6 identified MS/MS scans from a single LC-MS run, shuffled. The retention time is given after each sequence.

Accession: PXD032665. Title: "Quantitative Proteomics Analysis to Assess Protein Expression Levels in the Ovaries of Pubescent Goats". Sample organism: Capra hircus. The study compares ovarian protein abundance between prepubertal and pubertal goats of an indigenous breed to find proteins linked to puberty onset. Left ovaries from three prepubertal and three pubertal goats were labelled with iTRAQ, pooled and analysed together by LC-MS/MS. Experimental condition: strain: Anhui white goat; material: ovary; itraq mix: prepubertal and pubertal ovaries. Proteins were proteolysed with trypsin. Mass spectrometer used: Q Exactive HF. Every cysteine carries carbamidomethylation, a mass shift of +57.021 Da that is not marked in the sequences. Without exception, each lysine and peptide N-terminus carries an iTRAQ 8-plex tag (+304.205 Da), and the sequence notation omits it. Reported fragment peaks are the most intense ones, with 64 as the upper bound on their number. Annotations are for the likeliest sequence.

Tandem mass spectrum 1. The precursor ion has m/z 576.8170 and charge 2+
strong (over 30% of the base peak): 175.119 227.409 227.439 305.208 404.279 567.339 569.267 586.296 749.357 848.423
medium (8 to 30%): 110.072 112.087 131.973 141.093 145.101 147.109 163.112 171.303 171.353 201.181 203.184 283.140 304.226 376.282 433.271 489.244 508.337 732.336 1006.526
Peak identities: y1 +R = 175.119, y4 +ANE = 489.244, y5 +P = 586.296, y6 +Y = 749.357, b1 +V = 404.279, b2 +Y = 567.339, y5-NH3 = 569.267, y6-NH3 = 732.336, a1 = 376.282, internal PAN = 283.140, immonium R-NH3 = 112.087
Plausible peptides: {"VYPANER": "probable, 90%"}
tR = 23.9 min

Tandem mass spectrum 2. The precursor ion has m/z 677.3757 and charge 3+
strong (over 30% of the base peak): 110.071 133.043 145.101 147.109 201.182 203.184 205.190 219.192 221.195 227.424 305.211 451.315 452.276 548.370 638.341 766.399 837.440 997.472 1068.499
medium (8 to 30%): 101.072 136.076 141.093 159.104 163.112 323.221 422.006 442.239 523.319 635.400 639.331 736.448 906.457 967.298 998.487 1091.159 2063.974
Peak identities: y1 +K = 451.315, y2 +P = 548.370, y3 +S = 635.400, y4 +T = 736.448, b1 +F = 452.276, b2 +A = 523.319, b3 +D = 638.341, b4 +Q = 766.399, b5 +A = 837.440, b6 +C = 997.472, b7 +A = 1068.499, immonium Q = 101.072, immonium C(cam) = 133.043, tag ion = 305.211
Plausible peptides: {"FADQACAILTSPK": "secure, 99%"}
tR = 46.3 min

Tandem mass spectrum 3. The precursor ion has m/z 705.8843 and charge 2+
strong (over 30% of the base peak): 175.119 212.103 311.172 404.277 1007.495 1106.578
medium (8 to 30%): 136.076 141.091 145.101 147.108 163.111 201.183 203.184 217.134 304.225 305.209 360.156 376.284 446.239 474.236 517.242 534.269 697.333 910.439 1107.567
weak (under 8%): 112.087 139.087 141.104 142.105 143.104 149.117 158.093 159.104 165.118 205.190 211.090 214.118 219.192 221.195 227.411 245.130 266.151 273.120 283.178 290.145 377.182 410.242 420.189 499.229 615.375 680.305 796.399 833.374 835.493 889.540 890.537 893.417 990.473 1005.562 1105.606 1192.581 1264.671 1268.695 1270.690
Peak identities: y1 +R = 175.119, y2 +D = 290.145, y4 +PF = 534.269, y5 +Y = 697.333, y6 +V = 796.399, y7 +N = 910.439, y8 +P = 1007.495, b1 +V = 404.277, b3 +PN = 615.375, y1-NH3 = 158.093, y2-NH3 = 273.120, y3-NH3 = 420.189, y4-NH3 = 517.242, y5-NH3 = 680.305, y7-NH3 = 893.417, y8-NH3 = 990.473, a1 = 376.284, internal PN = 212.103, internal NV = 214.118, internal PF-CO = 217.134, internal PF = 245.130, internal PNV = 311.172, internal PFD = 360.156, internal NVY = 377.182, internal PNVY = 474.236, immonium R-NH3 = 112.087, immonium Y = 136.076
Plausible peptides: {"VPNVYPFDR": "secure, 99%"}
tR = 43.8 min

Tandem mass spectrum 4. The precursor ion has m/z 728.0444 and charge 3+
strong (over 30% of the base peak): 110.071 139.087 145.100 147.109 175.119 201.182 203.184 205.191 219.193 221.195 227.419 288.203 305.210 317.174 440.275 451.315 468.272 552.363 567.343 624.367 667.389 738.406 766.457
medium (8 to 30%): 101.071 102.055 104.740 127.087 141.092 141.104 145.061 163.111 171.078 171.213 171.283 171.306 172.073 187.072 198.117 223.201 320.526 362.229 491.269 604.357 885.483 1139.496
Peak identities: y1 +K = 451.315, y2 +T = 552.363, y3 +D = 667.389, y4 +V = 766.457, b1 +Y = 468.272, b2 +V = 567.343, b3 +G = 624.367, b4 +N = 738.406, b5 +F = 885.483, a1 = 440.275, immonium E = 102.055, tag ion = 305.210
Plausible peptides: {"YVGNFGNSSGEVDTK": "secure, 99%"}
tR = 35.8 min

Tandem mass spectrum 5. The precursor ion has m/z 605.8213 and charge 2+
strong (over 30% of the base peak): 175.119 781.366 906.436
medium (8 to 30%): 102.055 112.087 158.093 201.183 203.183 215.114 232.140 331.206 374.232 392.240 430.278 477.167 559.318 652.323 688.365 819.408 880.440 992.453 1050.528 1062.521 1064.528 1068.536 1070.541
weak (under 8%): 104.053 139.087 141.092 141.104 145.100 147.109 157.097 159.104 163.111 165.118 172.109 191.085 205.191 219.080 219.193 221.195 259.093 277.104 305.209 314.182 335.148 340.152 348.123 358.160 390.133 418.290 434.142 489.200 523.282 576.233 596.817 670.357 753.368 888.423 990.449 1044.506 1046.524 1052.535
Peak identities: y1 +R = 175.119, y2 +G = 232.140, y3 +V = 331.206, y4 +V = 430.278, y5 +E = 559.318, y6 +E = 688.365, y7 +M = 819.408, b1 +S = 392.240, b2 +M = 523.282, b3 +E = 652.323, b4 +E = 781.366, b5 +V = 880.440, y1-NH3 = 158.093, y2-NH3 = 215.114, y3-NH3 = 314.182, y6-H2O = 670.357, precursor-H2O++ = 596.817, internal EEV-H2O = 340.152, internal EEV = 358.160, internal MEE = 390.133, internal MEEV = 489.200, immonium E = 102.055, immonium M = 104.053, immonium R-NH3 = 112.087
Plausible peptides: {"SMEEVVGR": "secure, 99%"}
tR = 30.4 min

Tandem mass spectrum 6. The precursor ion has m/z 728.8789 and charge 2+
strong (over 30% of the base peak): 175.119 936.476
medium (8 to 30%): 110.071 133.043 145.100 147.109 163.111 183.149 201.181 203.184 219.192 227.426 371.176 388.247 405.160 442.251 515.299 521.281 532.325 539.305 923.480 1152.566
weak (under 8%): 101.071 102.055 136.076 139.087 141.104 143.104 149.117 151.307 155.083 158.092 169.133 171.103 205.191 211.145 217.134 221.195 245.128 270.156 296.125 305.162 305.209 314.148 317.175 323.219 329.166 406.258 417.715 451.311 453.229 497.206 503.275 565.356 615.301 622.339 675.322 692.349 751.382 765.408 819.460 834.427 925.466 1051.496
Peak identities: y1 +R = 175.119, y4 +PIF = 532.325, y5 +C = 692.349, y7 +PF = 936.476, y8 +D = 1051.496, b1 +T = 406.258, b2 +D = 521.281, b4 +PF = 765.408, y1-NH3 = 158.092, y2-NH3 = 305.162, y4-NH3 = 515.299, y5-NH3 = 675.322, b2-H2O = 503.275, internal CPI = 371.176, internal PFC = 405.160, immonium C(cam) = 133.043, tag ion = 305.209
Plausible peptides: {"TDPFCPIFR": "probable, 95%"}
tR = 47.4 min